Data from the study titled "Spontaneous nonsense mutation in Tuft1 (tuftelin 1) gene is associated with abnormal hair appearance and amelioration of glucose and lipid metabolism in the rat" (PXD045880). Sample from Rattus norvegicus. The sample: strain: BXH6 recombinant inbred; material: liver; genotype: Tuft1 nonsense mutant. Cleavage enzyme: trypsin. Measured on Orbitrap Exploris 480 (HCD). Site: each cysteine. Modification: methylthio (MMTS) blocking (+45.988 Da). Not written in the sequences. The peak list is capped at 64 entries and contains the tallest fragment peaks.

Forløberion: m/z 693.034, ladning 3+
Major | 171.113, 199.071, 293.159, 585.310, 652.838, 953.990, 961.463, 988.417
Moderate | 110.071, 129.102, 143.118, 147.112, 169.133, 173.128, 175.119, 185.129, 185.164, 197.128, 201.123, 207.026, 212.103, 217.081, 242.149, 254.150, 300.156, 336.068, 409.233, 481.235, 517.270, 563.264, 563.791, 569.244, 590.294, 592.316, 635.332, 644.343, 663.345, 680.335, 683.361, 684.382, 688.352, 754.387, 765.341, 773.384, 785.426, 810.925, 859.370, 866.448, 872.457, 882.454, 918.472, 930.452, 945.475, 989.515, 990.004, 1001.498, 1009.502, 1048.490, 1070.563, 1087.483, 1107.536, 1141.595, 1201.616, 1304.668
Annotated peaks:
175.119	y1 +R
585.310	y6
293.159	y6^2+
684.382	y7 +V
785.426	y8 +T
1070.563	y11 +GDL
1141.595	y12 +A
754.387	y15^2+ +TQH
810.925	y16^2+ +L
918.472	y18^2+ +SQ
953.990	y19^2+ +A
989.515	y20^2+ +A
171.113	b2 +VA
242.149	b3 +A
590.294	b12^2+
866.448	y17-17^2+
945.475	y19-17^2+
688.352	b14-18^2+
143.118	a2
169.133	int. VP-28
173.128	int. TV-28
197.128	int. VP
201.123	int. TV
110.071	immonium H
Best match: VAASQLTQHAGDLTVPAGGQR
Est. probability: 99%
Bonds covered: 12 of 20; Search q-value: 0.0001; Organism: Rattus norvegicus; Measured neutral mass: 2076.080 Da; Stretches of unproven order: S4-Q5, T7-H9, G11-D12, P16-Q20
Further peaks fit a co-eluting peptide: IASLEVENQNLR (2+, m/z 693.37): b2 185.129, y5 644.343, y7 872.457, y8 1001.498, y10 1201.616